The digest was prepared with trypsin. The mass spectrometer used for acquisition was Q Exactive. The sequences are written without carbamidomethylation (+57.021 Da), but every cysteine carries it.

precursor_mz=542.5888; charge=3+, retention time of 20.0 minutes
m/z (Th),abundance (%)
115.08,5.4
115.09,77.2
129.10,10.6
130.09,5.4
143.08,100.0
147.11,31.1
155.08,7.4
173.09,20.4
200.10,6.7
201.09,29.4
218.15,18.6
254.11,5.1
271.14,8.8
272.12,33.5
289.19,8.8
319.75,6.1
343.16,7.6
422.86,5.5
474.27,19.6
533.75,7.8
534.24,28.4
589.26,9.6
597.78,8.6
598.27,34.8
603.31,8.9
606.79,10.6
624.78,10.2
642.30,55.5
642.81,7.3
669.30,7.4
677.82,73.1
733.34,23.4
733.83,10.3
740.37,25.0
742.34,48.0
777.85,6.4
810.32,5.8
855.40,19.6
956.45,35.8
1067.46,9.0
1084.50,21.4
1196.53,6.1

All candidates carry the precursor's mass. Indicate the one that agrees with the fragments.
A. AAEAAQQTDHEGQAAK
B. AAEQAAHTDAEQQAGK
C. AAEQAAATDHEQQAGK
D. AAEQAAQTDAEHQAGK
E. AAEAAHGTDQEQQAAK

Answer: A (AAEAAQQTDHEGQAAK).

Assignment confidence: very high, 99%
Ions assigned:
147.11 → y1+
218.15 → y2+
289.19 → y3+
474.27 → y5+
603.31 → y6+
740.37 → y7+
855.40 → y8+
956.45 → y9+
1084.50 → y10+
606.79 → y11++
642.30 → y12++
677.82 → y13++
742.34 → y14++
777.85 → y15++
143.08 → b2+
272.12 → b3+
343.16 → b4+
129.10 → y1-H2O+
130.09 → y1-NH3+
533.75 → y10-H2O++
534.24 → y10-NH3++
597.78 → y11-H2O++
598.27 → y11-NH3++
669.30 → y13-NH3++
733.34 → y14-H2O++
733.83 → y14-NH3++
254.11 → b3-H2O+
115.09 → a2+
173.09 → internal AE-CO
200.10 → internal AQ
201.09 → internal AE
271.14 → internal AAQ